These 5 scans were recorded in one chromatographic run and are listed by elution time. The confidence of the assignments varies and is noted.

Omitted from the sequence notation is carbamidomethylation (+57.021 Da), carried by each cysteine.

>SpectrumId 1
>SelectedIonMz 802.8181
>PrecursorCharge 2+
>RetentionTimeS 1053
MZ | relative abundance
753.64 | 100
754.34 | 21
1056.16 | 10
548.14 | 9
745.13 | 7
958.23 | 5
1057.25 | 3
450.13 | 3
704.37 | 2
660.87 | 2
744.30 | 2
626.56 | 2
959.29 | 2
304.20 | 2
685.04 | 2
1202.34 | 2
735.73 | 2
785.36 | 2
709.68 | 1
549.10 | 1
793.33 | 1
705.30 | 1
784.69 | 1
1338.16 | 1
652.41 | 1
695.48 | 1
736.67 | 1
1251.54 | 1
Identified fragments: 660.87 (y12-H3PO4^2) | 753.64 (parent-H3PO4^2)
Top candidate: SVS[Phospho]DDDSEETQKGK
P(correct): 50%
Lower-ranked matches: -

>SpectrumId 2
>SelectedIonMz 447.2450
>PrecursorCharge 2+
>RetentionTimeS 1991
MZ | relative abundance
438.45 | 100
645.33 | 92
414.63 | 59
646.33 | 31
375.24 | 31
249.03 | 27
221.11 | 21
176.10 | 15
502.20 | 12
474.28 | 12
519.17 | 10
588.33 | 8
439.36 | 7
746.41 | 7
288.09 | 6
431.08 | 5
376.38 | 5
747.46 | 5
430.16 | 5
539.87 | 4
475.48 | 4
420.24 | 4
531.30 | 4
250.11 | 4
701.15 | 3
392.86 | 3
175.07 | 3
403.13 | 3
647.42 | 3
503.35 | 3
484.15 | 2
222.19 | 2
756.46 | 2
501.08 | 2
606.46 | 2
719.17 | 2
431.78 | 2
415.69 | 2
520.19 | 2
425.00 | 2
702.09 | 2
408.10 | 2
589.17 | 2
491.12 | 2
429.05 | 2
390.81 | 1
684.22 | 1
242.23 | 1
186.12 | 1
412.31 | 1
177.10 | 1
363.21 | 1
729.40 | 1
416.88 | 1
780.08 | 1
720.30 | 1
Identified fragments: 175.07 (y1) | 221.11 (a2) | 249.03 (b2) | 403.13 (b4-NH3) | 420.24 (b4) | 438.45 (parent-H2O^2) | 474.28 (y4) | 531.30 (y5) | 645.33 (y6) | 646.33 (y6 13C) | 746.41 (y7)
Top candidate: FTNGSIVR
P(correct): 70%
Lower-ranked matches: -

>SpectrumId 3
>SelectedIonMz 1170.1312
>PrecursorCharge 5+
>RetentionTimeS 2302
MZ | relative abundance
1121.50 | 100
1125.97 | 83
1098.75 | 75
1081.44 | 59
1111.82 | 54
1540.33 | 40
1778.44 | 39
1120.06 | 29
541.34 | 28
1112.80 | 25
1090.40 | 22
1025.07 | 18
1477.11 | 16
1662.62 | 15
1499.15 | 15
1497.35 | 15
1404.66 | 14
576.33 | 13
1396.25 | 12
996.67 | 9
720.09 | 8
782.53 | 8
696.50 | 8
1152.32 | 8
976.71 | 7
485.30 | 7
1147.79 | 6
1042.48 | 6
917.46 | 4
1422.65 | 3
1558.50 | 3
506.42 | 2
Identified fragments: none made
Top candidate: unidentified

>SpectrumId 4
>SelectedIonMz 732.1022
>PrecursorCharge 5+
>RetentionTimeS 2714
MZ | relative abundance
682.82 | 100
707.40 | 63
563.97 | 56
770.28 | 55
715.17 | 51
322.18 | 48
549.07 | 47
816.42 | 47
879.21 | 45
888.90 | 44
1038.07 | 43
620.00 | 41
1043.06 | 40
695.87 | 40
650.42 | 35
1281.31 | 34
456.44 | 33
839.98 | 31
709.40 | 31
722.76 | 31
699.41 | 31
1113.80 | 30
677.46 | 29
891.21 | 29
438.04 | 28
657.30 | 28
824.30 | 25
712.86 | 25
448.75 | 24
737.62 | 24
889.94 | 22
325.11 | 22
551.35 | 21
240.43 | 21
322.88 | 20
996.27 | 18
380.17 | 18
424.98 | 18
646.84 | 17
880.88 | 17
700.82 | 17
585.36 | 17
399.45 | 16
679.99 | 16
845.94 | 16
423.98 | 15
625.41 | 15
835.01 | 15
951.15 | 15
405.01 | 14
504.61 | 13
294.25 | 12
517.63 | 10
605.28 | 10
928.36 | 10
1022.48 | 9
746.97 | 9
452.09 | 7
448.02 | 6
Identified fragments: none made
Top candidate: no confident match

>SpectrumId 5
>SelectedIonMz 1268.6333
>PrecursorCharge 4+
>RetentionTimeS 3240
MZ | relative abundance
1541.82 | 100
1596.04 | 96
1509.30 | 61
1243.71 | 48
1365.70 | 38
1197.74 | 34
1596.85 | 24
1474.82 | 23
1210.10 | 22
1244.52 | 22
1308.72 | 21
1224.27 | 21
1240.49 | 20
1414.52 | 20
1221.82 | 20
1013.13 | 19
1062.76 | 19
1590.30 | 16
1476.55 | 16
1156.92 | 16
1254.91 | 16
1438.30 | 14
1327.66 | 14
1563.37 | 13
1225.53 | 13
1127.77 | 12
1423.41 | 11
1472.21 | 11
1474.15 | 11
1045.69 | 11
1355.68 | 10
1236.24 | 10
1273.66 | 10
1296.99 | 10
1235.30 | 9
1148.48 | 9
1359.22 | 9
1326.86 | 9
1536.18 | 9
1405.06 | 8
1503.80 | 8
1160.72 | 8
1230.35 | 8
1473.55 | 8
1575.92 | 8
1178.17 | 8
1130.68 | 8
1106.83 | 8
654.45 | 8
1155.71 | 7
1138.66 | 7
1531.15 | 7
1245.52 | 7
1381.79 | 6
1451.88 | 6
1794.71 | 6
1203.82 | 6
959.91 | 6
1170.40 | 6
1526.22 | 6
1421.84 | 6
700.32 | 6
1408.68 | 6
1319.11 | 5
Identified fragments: none made
Top candidate: unidentified

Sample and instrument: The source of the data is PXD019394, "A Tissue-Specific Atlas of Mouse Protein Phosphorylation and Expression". Derived from Mus musculus. Conditions of this sample: run type: fraction series; material: testis; extract: phosphopeptides, SCX-IMAC enrichment; fraction: 9. The peptides come from proteins digested with trypsin. For these measurements the instrument was LTQ Orbitrap and fragmentation was done by CID. Low-resolution MS/MS; allow 0.5 m/z on fragment masses.